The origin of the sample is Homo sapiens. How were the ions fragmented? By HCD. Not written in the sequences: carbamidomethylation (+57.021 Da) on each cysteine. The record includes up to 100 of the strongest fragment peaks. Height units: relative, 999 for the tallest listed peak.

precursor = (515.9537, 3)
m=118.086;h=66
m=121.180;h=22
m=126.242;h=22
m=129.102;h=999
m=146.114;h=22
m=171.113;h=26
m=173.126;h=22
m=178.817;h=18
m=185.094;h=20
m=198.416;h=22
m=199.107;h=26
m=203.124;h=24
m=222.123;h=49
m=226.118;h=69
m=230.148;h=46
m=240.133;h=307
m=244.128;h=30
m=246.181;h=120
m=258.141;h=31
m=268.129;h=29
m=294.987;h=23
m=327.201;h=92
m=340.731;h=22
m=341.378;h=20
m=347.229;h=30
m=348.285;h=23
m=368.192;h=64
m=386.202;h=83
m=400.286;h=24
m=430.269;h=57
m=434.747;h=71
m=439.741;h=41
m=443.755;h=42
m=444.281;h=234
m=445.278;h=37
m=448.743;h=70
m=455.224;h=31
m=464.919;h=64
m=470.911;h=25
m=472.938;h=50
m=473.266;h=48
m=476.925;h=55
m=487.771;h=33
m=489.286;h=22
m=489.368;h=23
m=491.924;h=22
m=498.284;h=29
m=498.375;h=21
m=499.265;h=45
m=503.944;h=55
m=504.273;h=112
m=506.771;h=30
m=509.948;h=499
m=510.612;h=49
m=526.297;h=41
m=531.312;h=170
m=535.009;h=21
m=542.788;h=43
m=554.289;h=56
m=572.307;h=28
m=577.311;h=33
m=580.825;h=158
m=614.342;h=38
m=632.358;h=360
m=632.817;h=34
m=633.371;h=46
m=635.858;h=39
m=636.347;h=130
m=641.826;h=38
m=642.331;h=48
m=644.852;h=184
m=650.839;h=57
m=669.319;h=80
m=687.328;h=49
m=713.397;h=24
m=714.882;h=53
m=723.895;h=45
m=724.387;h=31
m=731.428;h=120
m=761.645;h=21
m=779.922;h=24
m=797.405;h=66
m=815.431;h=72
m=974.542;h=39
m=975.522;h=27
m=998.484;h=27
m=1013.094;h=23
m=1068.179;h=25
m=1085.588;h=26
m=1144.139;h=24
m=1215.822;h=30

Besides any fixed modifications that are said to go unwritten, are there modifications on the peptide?
No modifications to list.

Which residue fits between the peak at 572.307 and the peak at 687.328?
The match is aspartate (D): gap 115.021, residue mass 115.027.

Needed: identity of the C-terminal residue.
Valine, V.

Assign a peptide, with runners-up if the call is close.
EKQSVDKVTSPTKV (prob. 99%)

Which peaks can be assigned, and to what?
509.95 [parent-H2O³⁺], 632.36 [y6], 240.13 [b2-H2O], 444.28 [y4], 644.85 [y12²⁺], 531.31 [y5], 580.83 [y11²⁺], 636.35 [y12-NH3²⁺], 246.18 [y2], 731.43 [y7], 327.20 [int PTK], 386.20 [b3], 669.32 [b6-H2O], 815.43 [b7], 448.74 [b8-H2O²⁺], 118.09 [y1], 797.41 [b7-H2O], 368.19 [b3-H2O], 430.27 [y8²⁺], 650.84 [b12²⁺], 554.29 [b5-H2O], 714.88 [b13²⁺], 472.94 [y13³⁺], 687.33 [b6], 642.33 [b12-NH3²⁺], 230.15 [a2], 499.27 [b9-H2O²⁺], 542.79 [b10-H2O²⁺], 635.86 [y12-H2O²⁺], 974.54 [y9], 641.83 [b12-H2O²⁺], 614.34 [y6-H2O], 487.77 [y9²⁺], 455.22 [b4-H2O], 258.14 [b2], 244.13 [int DK], 347.23 [y3], 572.31 [b5], 171.11 [int PT-CO], 199.11 [int PT], 185.09 [b3-NH3²⁺]